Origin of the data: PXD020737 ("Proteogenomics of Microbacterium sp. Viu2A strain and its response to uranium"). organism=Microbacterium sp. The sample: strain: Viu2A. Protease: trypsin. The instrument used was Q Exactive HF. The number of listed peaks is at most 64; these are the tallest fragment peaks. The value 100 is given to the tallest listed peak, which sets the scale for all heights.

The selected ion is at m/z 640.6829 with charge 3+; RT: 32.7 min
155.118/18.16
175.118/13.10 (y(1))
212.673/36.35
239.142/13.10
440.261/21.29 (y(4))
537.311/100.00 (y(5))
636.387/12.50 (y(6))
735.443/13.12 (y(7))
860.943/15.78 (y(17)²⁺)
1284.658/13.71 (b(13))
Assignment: KAAAAVDRDGETVVPPAPR
Estimated confidence: high, 90%
Mods: none; Monoisotopic mass: 1919.0225 Da; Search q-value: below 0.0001; From protein: Cell division ATP-binding protein FtsE (ftsE, A0A4Y4B7T2); Residues: 277-295; Precursor neutral mass: 1919.027 Da